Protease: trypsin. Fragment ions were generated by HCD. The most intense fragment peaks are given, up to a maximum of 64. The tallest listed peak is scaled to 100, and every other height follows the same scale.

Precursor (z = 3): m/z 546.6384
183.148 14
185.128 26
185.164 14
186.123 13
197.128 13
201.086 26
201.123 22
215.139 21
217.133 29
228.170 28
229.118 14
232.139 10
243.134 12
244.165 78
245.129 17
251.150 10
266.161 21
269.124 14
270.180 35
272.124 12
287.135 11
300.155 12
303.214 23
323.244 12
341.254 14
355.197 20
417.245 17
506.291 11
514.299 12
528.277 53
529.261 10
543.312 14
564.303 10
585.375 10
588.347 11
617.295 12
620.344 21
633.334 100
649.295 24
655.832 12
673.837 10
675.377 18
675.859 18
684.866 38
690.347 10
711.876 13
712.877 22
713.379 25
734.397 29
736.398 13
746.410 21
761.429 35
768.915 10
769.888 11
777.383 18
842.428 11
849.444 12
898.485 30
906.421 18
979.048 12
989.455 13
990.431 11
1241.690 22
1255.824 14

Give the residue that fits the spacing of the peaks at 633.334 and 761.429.
gap=128.095; residue=lysine (K); residue mass=128.095

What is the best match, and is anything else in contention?
GLVELDLHKPFVDR (prob. 99%)

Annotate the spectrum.
ion	m/z
y5	633.334
y11²⁺	684.866
b3	270.180
y6	761.429
y7	898.485
y12²⁺	734.397
y10²⁺	620.344
y11-H2O²⁺	675.859
y8²⁺	506.291
Probably mixed in: VKLPFM[Oxidation]ESM[Oxidation]GLEPK (3+, m/z 546.61): b2 228.170, y2 244.165, b3 341.254, y5 543.312, b5 585.375, y6 690.347, y7 777.383, y8 906.421